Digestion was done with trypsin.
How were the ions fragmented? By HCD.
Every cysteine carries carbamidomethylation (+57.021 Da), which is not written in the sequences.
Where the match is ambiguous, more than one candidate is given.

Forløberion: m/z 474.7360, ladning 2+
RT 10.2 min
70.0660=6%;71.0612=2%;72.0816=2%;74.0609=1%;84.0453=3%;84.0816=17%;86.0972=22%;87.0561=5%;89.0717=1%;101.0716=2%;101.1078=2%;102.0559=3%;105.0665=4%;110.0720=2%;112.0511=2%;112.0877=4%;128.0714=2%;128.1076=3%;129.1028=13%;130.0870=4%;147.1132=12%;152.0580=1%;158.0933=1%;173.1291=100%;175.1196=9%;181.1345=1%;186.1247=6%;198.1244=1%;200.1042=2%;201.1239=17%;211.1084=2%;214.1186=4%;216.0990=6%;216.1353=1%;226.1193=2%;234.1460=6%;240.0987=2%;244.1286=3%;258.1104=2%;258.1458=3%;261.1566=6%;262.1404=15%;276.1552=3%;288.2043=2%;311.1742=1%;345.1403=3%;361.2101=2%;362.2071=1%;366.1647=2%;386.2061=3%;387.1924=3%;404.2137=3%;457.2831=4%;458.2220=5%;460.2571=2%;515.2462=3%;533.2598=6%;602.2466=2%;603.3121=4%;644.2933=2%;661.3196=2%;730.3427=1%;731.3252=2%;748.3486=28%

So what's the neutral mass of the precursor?
Applying (m/z − 1.00728) × 2 yields 947.457 Da.

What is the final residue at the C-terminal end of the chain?
That is lysine (K).

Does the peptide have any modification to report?
Modifications to report: none.

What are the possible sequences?
- SISQEQEK [confident, 99%]

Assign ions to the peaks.
173.1291: a2; 748.3486: y6; 86.0972: Imm-L/I; 84.0816: Imm-K-NH3; 201.1239: b2; 129.1028: y1-H2O; 147.1132: y1; 216.0990: int SQ; 533.2598: y4; 458.2220: int ISQE; 130.0870: y1-NH3; 276.1552: y2; 345.1403: int SQE; 84.0453: Imm-E-H2O; 387.1924: y3-NH3; 386.2061: y3-H2O; 258.1458: y2-H2O; 515.2462: y4-H2O; 404.2137: y3; 102.0559: Imm-E; 240.0987: int QE-H2O; 644.2933: y5-NH3; 258.1104: int QE; 101.0716: Imm-Q; 661.3196: y5; 101.1078: Imm-K; 731.3252: y6-NH3; 366.1647: y6-NH3^2; 730.3427: y6-H2O